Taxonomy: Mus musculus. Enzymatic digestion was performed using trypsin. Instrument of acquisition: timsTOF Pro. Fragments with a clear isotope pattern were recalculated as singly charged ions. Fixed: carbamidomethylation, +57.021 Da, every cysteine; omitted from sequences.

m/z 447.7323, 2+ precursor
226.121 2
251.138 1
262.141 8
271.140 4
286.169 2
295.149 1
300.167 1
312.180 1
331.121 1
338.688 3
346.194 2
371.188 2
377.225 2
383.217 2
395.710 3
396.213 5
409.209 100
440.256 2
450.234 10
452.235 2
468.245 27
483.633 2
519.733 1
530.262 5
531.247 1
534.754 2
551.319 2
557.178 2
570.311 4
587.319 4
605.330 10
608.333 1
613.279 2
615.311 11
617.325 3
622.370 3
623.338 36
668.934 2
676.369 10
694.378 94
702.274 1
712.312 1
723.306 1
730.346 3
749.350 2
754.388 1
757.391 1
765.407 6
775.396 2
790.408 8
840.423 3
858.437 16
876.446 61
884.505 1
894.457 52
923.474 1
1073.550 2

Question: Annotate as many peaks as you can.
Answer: 262.141 y(2), 338.688 y(5)-H2O^2, 383.217 y(6)^2, 409.209 y(3), 468.245 b(4)-H2O, 605.330 y(4)-H2O, 615.311 b(5)-H2O, 623.338 y(4), 676.369 y(5)-H2O, 694.378 y(5), 730.346 b(6)-H2O, 765.407 y(6), 894.457 precursor

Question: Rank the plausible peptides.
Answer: EAAK[hydroxyisobutyryl]FDK
Match confidence: fairly confident

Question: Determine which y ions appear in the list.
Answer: y2, y3, y4, y5 and y6.

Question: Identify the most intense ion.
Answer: m/z 409.209 represents y(3), namely the last 3 residues (FDK), charge 1+.

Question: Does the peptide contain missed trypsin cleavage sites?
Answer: There are none.

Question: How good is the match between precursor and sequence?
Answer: The m/z should be 447.7320 in theory, so the error is +0.7 ppm.